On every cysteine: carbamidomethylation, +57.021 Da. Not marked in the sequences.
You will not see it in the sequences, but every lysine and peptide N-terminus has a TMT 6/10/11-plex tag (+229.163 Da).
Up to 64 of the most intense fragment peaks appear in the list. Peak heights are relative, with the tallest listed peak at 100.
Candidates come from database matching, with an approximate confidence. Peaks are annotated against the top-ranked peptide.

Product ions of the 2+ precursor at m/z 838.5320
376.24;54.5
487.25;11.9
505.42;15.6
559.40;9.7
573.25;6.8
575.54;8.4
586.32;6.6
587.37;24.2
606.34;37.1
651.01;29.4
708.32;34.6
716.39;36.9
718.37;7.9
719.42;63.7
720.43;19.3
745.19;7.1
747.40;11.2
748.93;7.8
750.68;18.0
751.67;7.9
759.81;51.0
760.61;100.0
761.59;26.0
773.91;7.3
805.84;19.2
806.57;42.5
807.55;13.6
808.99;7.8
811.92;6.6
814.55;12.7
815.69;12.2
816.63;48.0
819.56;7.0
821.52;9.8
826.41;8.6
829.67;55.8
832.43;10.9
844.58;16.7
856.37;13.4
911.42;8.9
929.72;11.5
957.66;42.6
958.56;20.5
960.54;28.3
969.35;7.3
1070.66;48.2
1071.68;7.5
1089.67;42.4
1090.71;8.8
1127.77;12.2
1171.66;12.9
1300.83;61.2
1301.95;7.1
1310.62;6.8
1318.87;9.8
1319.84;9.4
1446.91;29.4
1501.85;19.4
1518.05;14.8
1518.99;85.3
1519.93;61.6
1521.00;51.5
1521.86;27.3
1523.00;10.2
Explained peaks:
m/z 376.24: y1 +K
m/z 505.42: y2 +E
m/z 606.34: y3 +T
m/z 719.42: y4 +L
m/z 832.43: y5 +I
m/z 960.54: y6 +Q
m/z 1089.67: y7 +E
m/z 587.37: b1 +K
m/z 716.39: b2 +E
m/z 844.58: b3 +Q
m/z 957.66: b4 +I
m/z 1070.66: b5 +L
m/z 1171.66: b6 +T
m/z 586.32: b6^2+
m/z 1300.83: b7 +E
m/z 651.01: b7^2+
m/z 487.25: y2-18
m/z 814.55: y5-18
m/z 826.41: b3-18
m/z 559.40: a1
m/z 816.63: a3
m/z 829.67: precursor-18^2+
m/z 720.43: y4 M+1
m/z 958.56: b4 M+1
m/z 1090.71: y7 M+1
m/z 1301.95: b7 M+1
Leading candidate: KEQILTEK, very strong
PTMs: only the fixed ones | Cleavages seen: 7 of 7 | Protein: Protein AHNAK2 (AHNAK2, Q8IVF2) | Residues whose order the peaks leave open: none

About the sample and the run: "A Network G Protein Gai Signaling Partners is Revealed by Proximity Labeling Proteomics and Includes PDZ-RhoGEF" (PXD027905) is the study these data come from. The sample material stems from Homo sapiens. The digest was prepared with trypsin. Spectra were recorded on Orbitrap Fusion using CID fragmentation. Expect fragment mass errors of up to 0.5 m/z.